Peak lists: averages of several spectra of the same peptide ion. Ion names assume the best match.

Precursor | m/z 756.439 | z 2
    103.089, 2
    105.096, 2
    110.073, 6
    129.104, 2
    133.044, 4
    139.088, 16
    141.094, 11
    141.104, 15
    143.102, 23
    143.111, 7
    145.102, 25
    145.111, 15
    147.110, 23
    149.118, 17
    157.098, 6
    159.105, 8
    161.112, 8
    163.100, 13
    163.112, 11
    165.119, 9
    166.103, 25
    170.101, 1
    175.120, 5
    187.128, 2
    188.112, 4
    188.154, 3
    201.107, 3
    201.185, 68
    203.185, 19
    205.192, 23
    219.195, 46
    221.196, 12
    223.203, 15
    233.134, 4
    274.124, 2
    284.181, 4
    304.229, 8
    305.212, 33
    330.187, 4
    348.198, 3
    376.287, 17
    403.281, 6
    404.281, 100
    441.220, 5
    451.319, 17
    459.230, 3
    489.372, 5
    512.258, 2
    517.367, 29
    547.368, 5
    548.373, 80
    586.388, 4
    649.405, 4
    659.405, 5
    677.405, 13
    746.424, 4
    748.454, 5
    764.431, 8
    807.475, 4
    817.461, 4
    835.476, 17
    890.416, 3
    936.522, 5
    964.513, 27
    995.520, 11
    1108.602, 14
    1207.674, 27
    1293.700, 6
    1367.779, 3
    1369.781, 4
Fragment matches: 451.319 (y1 +K[+304.2054]); 548.373 (y2 +P); 748.454 (y4 +AE); 995.520 (y6 +C[+57.0215]S); 1108.602 (y7 +I); 404.281 (b1 +[+304.2054]-V); 517.367 (b2 +I); 677.405 (b3 +C[+57.0215]); 764.431 (b4 +S); 835.476 (b5 +A); 964.513 (b6 +E); 659.405 (y3-H2O); 746.424 (b4-H2O); 817.461 (b5-H2O); 376.287 (a1); 489.372 (a2); 649.405 (a3); 807.475 (a5); 936.522 (a6); 133.044 (immonium C(cam)); 305.212 (intact tag)
Ranking:
#1 [+304.2054]-VIC[+57.0215]SAEPK[+304.2054]	99%
PTMs: an iTRAQ 8-plex tag on the N-terminus, carbamidomethylation on C3 and an iTRAQ 8-plex tag on K8; Chemical formula: C52[13C]14H114N16[15N]2O19S; Protein match: Large ribosomal subunit protein bL36A (rpmJ, P0A7Q6); Position in protein: 25-32; Taxon: Escherichia coli; Stretches of unproven order: none

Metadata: Taxon: Escherichia coli. MS2 fragmentation method: HCD.